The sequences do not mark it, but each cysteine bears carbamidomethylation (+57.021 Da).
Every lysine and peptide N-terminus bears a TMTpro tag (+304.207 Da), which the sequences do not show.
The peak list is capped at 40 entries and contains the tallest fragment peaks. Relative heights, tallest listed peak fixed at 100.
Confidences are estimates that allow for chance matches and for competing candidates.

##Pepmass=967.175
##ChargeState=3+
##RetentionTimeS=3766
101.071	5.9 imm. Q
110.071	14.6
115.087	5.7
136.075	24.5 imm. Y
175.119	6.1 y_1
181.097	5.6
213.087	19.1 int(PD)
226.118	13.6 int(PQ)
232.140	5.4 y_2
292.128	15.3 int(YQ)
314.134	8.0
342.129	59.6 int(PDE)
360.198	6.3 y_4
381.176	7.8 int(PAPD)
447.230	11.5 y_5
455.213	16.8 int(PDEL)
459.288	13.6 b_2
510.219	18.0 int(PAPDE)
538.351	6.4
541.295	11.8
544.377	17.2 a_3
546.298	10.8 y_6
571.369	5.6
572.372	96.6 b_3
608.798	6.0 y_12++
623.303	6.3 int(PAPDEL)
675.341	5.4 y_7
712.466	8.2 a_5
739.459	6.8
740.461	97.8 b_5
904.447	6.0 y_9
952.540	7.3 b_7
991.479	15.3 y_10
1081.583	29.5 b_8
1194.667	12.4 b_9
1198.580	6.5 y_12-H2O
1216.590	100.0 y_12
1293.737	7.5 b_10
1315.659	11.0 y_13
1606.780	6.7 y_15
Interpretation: PGLPAPDELVYQVPQSTQEVSGAGR (0.99)
Mods: only the fixed ones
Matched intensity: 91%
Source protein: Discoidin, CUB and LCCL domain-containing protein 2 (DCBLD2, Q96PD2)
Taxon: Homo sapiens
Precursor neutral mass: 2898.503 Da
Order not fixed by the main ion series: P1-G2, P4-A5, P6-D7, Y11-Q12, P14-Q15, T17-Q18, G22-A23

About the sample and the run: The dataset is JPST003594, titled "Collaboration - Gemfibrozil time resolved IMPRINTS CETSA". Species: Homo sapiens. Cleaved with trypsin. The fragmentation method was HCD, and the measurements were made on Q Exactive.